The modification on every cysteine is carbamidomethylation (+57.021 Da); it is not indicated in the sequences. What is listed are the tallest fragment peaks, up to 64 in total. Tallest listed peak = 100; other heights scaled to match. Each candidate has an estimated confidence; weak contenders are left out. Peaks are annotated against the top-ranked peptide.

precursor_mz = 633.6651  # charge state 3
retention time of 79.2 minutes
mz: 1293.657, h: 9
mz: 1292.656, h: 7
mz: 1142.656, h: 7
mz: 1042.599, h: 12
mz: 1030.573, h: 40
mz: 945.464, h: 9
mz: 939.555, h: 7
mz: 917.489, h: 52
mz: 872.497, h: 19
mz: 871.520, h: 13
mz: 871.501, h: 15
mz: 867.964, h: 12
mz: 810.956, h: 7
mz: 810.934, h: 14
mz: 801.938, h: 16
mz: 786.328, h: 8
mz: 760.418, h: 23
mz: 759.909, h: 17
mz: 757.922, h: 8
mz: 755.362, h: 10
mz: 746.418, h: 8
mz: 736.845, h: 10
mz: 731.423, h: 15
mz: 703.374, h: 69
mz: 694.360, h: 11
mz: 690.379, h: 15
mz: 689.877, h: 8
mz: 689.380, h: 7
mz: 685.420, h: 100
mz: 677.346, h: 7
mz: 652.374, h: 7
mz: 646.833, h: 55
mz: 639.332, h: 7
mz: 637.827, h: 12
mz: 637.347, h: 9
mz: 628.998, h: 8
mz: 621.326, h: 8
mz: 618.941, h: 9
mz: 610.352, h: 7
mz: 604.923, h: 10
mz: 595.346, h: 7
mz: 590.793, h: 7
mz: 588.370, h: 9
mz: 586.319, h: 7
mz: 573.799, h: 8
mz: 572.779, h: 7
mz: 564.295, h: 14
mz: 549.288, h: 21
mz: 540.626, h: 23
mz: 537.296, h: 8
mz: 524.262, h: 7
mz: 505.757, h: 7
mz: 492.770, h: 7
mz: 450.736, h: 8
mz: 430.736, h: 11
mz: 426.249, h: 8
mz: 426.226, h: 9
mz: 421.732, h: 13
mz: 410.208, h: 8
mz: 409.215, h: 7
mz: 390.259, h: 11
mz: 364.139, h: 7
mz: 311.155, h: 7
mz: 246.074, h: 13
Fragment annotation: 945.464 (b8), 1292.656 (b11), 646.833 (b11(2+)), 703.374 (b12(2+)), 759.909 (b13(2+)), 564.295 (b10-H2O(2+)), 637.827 (b11-H2O(2+)), 694.360 (b12-H2O(2+)), 801.938 (b14-NH3(2+)), 1293.657 (b11 iso1)
Rank 1: RKPVEGYDISFLITNF
Match probability: 0.50

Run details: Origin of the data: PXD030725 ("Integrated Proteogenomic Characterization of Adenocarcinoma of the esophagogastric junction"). Organism: Homo sapiens. The sample: material: esophagogastric junction tissue. The protease here was trypsin. Tandem mass spectra were obtained on autoflex.